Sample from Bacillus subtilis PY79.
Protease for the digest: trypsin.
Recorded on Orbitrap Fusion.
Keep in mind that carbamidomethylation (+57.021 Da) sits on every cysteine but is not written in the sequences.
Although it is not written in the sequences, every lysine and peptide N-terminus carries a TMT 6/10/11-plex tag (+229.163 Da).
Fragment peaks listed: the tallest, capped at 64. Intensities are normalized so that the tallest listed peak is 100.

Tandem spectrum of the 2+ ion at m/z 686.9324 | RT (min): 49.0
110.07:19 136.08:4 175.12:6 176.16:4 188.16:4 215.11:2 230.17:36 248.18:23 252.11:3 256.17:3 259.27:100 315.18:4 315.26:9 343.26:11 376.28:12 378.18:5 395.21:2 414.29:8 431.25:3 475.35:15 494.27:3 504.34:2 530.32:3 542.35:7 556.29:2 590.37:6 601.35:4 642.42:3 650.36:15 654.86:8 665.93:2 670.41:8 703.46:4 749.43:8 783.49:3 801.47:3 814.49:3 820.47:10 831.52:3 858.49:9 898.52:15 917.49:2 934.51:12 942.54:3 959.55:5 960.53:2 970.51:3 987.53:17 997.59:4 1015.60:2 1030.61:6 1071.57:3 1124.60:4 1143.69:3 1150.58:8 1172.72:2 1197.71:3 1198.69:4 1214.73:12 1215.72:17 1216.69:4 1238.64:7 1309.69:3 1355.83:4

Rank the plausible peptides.
LAQQIDVK [very strong, 99%]

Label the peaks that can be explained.
230.17 [whole tag]; 315.26 [a1]; 343.26 [b1]; 376.28 [y1]; 414.29 [b2]; 475.35 [y2]; 542.35 [b3]; 590.37 [y3]; 642.42 [a4]; 670.41 [b4]; 703.46 [y4]; 783.49 [b5]; 814.49 [y5-NH3]; 831.52 [y5]; 898.52 [b6]; 942.54 [y6-NH3]; 997.59 [b7]; 1030.61 [y7]

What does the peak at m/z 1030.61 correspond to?
What appears at m/z 1030.61 is y7, namely the last 7 residues (AQQIDVK), charge 1+.

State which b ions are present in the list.
b1, b2, b3, b4, b5, b6 and b7.

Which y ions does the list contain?
y1, y2, y3, y4, y5 and y7.